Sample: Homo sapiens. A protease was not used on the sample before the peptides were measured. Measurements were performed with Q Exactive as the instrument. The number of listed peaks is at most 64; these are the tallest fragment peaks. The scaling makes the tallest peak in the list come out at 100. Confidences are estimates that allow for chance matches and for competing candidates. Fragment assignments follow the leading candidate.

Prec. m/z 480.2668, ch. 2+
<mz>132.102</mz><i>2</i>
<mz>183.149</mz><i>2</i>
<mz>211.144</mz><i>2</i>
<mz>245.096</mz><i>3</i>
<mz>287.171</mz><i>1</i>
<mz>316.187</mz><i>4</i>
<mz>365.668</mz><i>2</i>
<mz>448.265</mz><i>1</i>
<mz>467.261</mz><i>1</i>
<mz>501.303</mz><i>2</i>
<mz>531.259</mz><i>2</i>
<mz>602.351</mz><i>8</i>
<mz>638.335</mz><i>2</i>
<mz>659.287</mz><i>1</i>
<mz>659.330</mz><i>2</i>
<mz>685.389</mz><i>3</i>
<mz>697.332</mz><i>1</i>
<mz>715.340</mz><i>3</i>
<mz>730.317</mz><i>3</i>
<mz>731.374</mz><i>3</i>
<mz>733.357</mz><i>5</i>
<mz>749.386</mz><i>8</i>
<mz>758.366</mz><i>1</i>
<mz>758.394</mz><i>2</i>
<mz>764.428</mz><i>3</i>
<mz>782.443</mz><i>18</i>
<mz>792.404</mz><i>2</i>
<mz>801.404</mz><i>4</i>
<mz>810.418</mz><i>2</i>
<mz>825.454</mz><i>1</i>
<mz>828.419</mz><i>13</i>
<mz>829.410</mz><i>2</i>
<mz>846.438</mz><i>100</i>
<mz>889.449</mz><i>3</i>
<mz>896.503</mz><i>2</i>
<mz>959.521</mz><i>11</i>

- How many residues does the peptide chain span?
  It contains 9 residues.

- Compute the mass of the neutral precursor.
  With 1.00728 as the proton mass, (m/z − 1.00728) × 2 = 958.519 Da.

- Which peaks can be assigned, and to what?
  132.102 y_1 +L
316.187 y_3 +PS
501.303 y_5 +GK
602.351 y_6 +T
749.386 y_7 +M[+15.9949]
846.438 y_8 +P
211.144 b_2 +IP
685.389 y_7-CH4SO
731.374 y_7-H2O
782.443 y_8-CH4SO
829.410 y_8-NH3
764.428 b_8-CH4SO
810.418 b_8-H2O
183.149 a_2
448.265 parent-CH4SO^2
959.521 parent
245.096 internal PM[+15.9949]
287.171 internal TGK
531.259 internal PM[+15.9949]TGK

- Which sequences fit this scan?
  IPM[+15.9949]TGKPSL, 0.99

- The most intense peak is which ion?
  m/z 846.438, ion y_8, the last 8 residues (PMTGKPSL), charge 1+.

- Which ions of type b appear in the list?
  b2.

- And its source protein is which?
  DNA-directed RNA polymerase I subunit RPA2 (POLR1B, Q9H9Y6), residues 598 to 606.